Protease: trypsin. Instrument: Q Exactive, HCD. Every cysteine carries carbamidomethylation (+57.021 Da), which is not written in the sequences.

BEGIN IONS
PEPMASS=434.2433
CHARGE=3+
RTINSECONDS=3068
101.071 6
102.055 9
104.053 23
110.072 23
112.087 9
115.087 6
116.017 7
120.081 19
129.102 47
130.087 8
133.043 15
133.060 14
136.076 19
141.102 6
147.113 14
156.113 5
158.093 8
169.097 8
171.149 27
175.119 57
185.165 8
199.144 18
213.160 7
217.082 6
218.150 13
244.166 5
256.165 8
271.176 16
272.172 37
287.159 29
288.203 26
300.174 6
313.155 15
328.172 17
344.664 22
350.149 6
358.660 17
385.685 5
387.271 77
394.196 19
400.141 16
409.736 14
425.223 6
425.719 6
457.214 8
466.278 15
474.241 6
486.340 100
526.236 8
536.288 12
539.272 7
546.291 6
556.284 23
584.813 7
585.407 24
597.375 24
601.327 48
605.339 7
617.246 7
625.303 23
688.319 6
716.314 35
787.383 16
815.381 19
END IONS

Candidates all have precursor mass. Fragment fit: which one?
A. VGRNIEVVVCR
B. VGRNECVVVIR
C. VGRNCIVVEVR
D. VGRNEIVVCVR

Candidate B: VGRNECVVVIR. Matched fragment ions of the b and y series: 2 for A, 10 for B, 2 for C and 3 for D.

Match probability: 99%
Peaks accounted for: 102.055 imm E, 112.087 imm R-NH3, 129.102 a2, 133.043 imm C(cam), 158.093 y1-NH3, 171.149 internal VV-CO, 175.119 y1, 185.165 internal VI-CO, 199.144 internal VV, 213.160 internal VI, 271.176 y2-NH3, 288.203 y2, 328.172 internal GRN, 350.149 b6-NH3++, 358.660 b6++, 387.271 y3, 457.214 internal GRNE, 486.340 y4, 556.284 b5, 585.407 y5, 601.327 y10++, 688.319 a6, 716.314 b6, 787.383 a7, 815.381 b7